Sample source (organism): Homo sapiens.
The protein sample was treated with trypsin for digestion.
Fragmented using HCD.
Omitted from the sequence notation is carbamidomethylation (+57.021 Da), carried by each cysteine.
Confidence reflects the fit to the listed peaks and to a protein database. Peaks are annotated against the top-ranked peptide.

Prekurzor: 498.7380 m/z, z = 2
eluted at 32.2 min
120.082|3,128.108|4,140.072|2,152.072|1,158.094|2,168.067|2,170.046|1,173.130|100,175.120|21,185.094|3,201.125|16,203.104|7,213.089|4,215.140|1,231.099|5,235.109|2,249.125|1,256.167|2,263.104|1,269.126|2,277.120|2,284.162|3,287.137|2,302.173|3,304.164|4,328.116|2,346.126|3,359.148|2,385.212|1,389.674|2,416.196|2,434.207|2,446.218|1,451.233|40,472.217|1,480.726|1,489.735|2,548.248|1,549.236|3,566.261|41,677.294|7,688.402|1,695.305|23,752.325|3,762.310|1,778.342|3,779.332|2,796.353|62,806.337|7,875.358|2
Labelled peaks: {"175.12": "y1", "304.16": "y2", "451.23": "y3", "566.26": "y4", "695.31": "y5", "796.35": "y6", "201.13": "b2", "302.17": "b3", "158.09": "y1-NH3", "287.14": "y2-NH3", "434.21": "y3-NH3", "548.25": "y4-H2O", "549.24": "y4-NH3", "677.29": "y5-H2O", "778.34": "y6-H2O", "779.33": "y6-NH3", "389.67": "y6-H2O²⁺", "446.22": "y7-H2O²⁺", "284.16": "b3-H2O", "173.13": "a2", "489.74": "precursor-H2O²⁺", "203.10": "int. TE-CO", "213.09": "int. TE-H2O", "215.14": "int. LT", "231.10": "int. TE", "235.11": "int. DF-CO", "249.13": "int. FE-CO", "263.10": "int. DF", "277.12": "int. FE", "328.12": "int. TED-H2O", "346.13": "int. TED", "120.08": "immonium F"}
Possible sequences:
1) SLTEDFER | 99%
Modifications: none
Formula: C42H65N11O17
Bond coverage: 6 of 7
From protein: Serine-rich coiled-coil domain-containing protein 1 (CCSER1, Q9C0I3)
Protein's organism: Homo sapiens
Precursor neutral mass: 995.461 Da